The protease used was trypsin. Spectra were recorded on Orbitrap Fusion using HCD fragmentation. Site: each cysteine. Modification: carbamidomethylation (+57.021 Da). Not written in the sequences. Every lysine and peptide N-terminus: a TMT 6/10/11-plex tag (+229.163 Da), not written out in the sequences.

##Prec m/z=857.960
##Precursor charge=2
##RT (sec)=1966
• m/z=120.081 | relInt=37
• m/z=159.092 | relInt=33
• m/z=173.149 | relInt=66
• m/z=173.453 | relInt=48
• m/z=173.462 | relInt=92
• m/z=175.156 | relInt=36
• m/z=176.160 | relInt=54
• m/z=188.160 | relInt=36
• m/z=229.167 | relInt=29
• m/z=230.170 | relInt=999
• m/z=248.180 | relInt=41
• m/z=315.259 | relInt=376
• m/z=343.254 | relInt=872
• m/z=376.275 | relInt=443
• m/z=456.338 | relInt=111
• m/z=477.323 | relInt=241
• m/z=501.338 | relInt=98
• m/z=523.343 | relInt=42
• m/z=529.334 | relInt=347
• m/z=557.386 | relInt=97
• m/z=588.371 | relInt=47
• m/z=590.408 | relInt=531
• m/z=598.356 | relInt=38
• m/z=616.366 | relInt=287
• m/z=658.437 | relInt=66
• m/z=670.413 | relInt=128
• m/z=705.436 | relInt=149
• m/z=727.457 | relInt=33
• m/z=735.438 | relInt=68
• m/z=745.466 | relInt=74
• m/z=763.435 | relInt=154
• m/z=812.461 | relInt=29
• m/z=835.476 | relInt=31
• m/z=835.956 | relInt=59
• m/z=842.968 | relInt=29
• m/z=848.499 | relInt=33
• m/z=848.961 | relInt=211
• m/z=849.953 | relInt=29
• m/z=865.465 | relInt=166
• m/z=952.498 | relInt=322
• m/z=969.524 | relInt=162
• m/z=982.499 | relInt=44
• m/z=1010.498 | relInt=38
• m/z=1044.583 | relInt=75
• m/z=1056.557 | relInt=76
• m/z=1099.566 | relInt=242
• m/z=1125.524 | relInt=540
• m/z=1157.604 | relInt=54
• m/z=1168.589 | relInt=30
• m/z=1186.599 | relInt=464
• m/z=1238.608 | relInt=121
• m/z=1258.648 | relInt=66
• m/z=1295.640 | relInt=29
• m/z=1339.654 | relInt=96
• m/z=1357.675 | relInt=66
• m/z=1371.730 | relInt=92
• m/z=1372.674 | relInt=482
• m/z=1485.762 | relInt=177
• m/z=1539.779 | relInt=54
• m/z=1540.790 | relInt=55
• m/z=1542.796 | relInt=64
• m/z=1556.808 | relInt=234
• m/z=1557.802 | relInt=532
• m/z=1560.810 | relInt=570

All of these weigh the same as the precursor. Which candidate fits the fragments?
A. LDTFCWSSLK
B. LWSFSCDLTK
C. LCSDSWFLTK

Option B, LWSFSCDLTK.

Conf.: very likely
Identified fragments: 120.08 -> imm. F, 159.09 -> imm. W, 230.17 -> whole tag, 315.26 -> a1, 343.25 -> b1, 376.28 -> y1, 477.32 -> y2, 501.34 -> a2, 529.33 -> b2, 588.37 -> a3, 590.41 -> y3, 598.36 -> b3-H2O, 616.37 -> b3, 705.44 -> y4, 735.44 -> a4, 763.44 -> b4, 848.96 -> p-H2O++, 865.47 -> y5, 952.50 -> y6, 982.50 -> a6, 1010.50 -> b6, 1099.57 -> y7, 1125.52 -> b7, 1168.59 -> y8-H2O, 1186.60 -> y8, 1238.61 -> b8, 1339.65 -> b9, 1372.67 -> y9